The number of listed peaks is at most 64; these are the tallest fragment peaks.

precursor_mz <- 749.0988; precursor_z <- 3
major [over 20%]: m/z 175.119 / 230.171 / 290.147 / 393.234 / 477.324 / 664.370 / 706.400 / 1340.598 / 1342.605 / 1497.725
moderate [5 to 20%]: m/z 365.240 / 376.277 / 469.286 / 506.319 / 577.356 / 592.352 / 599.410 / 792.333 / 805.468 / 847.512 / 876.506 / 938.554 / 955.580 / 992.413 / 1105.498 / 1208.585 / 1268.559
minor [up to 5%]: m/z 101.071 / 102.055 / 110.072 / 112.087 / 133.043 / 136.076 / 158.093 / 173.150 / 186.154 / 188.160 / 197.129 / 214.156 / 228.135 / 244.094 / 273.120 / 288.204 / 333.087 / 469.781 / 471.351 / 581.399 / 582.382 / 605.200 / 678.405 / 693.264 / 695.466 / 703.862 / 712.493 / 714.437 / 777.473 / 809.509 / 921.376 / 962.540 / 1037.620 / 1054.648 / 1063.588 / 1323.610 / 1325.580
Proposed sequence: QIK[TMT6plex]INEVQTDVGVDTK[TMT6plex] (prob. 99%)
Chemical formula: C92[13C]8H171N23[15N]2O32; Bonds covered: 10 of 15; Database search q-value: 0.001; Observed mass: 2244.275 Da
Ion assignments: [(376.277, "y1"), (477.324, "y2"), (592.352, "y3"), (847.512, "y6"), (962.540, "y7"), (1063.588, "y8"), (599.410, "b3"), (712.493, "b4"), (955.580, "b6"), (1054.648, "b7"), (581.399, "b3-H2O"), (582.382, "b3-NH3"), (695.466, "b4-NH3"), (809.509, "b5-NH3"), (938.554, "b6-NH3"), (469.286, "b6-H2O^2"), (469.781, "b6-NH3^2"), (1037.620, "b7-NH3"), (101.071, "a1"), (214.156, "a2"), (102.055, "E immonium"), (230.171, "whole tag")]

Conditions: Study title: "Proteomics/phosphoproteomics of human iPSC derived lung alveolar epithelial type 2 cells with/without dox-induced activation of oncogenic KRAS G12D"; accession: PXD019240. The sample under study is from Homo sapiens. Experimental condition: strain: iPSC line with NKX2-1 GFP and SFTPC tdTomato reporters; material: iPSC-derived alveolar epithelial type 2 cells; genotype: doxycycline-inducible KRAS G12D in AAVS1; extract: whole proteome; tmt mix: doxycycline vs vehicle. Protease used: trypsin. Instrument: Q Exactive HF-X. The software merged each recognised isotope cluster into one peak at charge 1.